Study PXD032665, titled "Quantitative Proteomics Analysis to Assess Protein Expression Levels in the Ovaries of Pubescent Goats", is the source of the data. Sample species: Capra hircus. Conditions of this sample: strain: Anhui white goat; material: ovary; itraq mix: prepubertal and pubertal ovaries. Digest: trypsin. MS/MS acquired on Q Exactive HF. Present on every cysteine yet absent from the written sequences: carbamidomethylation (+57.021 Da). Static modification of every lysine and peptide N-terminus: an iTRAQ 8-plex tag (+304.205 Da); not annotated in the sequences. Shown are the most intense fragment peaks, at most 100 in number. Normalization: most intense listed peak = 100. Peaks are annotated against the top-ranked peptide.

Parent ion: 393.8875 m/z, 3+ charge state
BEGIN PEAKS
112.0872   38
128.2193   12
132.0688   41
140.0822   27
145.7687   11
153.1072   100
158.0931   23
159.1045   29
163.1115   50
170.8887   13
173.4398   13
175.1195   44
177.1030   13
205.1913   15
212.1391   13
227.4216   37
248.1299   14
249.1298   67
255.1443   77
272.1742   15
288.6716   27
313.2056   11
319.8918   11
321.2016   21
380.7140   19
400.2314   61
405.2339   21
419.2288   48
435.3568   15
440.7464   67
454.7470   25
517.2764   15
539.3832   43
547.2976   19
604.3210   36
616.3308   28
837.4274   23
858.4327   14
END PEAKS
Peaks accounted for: 112.0872: R-NH3 immonium, 158.0931: y1-NH3, 175.1195: y1, 255.1443: y2-NH3, 272.1742: y2, 288.6716: b2++, 380.7140: y7++, 400.2314: y4, 419.2288: b5++, 454.7470: b6++, 547.2976: y5, 604.3210: y6, 616.3308: b3-NH3
Candidates: {"DRGFGAPR": "99%"}
Modified residues: only the fixed ones
Theoretical neutral mass: 1178.6463 Da
Bonds covered: 7 of 7
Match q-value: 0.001
Measured neutral mass: 1178.641 Da
Order taken from the database: none